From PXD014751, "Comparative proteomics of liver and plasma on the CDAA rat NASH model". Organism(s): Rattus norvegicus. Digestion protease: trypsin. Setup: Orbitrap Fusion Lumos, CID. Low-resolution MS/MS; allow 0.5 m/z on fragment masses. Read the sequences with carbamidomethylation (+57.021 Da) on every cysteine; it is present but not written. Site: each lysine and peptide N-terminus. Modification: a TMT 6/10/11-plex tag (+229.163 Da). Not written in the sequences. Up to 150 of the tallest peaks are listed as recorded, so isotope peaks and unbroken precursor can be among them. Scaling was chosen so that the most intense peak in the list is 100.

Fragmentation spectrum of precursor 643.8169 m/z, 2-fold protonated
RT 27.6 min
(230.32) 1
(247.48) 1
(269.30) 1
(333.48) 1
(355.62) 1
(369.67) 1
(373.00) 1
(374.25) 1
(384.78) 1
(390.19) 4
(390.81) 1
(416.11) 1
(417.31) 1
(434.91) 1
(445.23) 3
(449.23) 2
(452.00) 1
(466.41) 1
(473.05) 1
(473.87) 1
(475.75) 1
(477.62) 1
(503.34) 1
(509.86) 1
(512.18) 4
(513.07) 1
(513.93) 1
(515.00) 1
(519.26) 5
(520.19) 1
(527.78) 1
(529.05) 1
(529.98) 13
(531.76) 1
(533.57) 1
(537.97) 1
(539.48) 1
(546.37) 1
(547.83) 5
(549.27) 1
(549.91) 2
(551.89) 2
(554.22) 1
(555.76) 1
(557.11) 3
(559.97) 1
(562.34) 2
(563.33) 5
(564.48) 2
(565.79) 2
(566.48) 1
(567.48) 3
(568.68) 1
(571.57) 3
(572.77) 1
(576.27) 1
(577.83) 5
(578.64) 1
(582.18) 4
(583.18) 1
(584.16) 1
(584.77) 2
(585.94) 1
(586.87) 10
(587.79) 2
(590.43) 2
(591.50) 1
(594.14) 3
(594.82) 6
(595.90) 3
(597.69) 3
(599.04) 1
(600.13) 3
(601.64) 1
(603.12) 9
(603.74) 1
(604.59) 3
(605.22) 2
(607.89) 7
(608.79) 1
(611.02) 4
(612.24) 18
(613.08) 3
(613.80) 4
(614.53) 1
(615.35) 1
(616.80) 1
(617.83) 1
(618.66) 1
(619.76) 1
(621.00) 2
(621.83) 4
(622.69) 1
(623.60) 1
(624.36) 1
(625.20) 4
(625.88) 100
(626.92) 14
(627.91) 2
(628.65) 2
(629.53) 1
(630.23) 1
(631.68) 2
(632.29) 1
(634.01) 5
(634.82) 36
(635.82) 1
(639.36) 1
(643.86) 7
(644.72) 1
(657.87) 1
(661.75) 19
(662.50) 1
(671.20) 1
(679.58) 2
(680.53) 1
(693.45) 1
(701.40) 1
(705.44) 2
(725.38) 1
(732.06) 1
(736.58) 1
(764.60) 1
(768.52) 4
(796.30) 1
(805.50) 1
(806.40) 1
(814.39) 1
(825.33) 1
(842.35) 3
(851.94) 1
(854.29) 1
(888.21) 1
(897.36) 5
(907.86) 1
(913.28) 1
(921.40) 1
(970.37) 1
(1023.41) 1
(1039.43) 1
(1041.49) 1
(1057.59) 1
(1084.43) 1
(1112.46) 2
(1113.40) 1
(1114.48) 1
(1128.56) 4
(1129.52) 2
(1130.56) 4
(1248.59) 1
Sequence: SGAHGEEGSAR (strong, 95%)
Mods: only the fixed ones
Precursor mass error: -1.7 ppm
Intensity explained: 16%
Bonds covered: 5 of 10
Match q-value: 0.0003
Taxon: Rattus norvegicus
Neutral mass: 1285.619 Da
Order taken from the database: S1-A3, G5-E6, G8-A10
Interpreted peaks: {"634.82": "precursor-H2O²⁺", "519.26": "y5", "897.36": "b7", "768.52": "b6", "390.19": "y4", "582.18": "b4", "842.35": "y8", "445.23": "b3", "705.44": "y7", "1112.46": "b10", "583.18": "b4 isotope", "520.19": "y5 isotope", "1113.40": "b10 isotope"}